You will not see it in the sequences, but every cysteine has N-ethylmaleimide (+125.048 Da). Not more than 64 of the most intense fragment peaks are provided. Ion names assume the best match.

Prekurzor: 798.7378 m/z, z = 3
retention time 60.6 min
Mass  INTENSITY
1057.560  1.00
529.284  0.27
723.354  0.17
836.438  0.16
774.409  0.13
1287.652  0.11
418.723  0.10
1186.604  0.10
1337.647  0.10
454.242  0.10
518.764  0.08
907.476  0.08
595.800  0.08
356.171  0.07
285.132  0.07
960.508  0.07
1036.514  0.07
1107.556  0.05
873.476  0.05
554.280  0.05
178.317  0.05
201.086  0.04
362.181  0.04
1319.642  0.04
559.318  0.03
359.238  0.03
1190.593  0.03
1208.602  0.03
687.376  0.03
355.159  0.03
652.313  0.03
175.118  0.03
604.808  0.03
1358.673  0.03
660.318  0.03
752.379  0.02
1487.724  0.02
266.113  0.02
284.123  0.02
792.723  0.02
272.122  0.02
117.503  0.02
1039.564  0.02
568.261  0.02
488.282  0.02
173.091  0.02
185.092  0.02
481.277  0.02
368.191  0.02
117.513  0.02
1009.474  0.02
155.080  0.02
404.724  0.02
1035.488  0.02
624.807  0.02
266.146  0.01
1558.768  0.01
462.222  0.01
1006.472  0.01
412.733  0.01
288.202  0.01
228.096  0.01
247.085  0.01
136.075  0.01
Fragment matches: 155.080 is int AT-18 | 173.091 is int AT | 175.118 is y1 | 185.092 is int PS | 201.086 is int AE | 272.122 is int AEA | 285.132 is b2 | 288.202 is y2 | 356.171 is b3 | 359.238 is y3 | 362.181 is b8^2 | 368.191 is int PAGAA | 418.723 is b9^2 | 454.242 is b10^2 | 481.277 is int PAGAAI | 488.282 is y4 | 518.764 is b11^2 | 529.284 is y10^2 | 554.280 is b12^2 | 559.318 is y5 | 595.800 is b13-18^2 | 604.808 is b13^2 | 652.313 is b7 | 660.318 is b14-18^2 | 687.376 is y6 | 723.354 is b8 | 774.409 is y7 | 836.438 is b9 | 873.476 is y8 | 907.476 is b10 | 960.508 is y9 | 1009.474 is b21-18^2 | 1036.514 is b11 | 1057.560 is y10 | 1107.556 is b12 | 1186.604 is y11 | 1190.593 is b13-18 | 1208.602 is b13 | 1287.652 is y12 | 1319.642 is b14-18 | 1337.647 is b14 | 1487.724 is y14 | 1558.768 is y15
First choice: FHAPAGAAIAEATEPSVSQAEALR
Posterior probability: 99%
Calculated mass: 2393.1975 Da; Error: -2.5 ppm; Bond coverage: 19 of 23; Measured neutral mass: 2393.192 Da

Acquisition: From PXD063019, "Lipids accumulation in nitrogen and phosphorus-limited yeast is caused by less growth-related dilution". Species in the dataset: Yarrowia lipolytica and Rhodotorula toruloides. The sample: strain: IFO0880; material: cells; method: label-free data-dependent acquisition, Orbitrap Fusion Lumos. The digestion used trypsin. Dissociation method: HCD.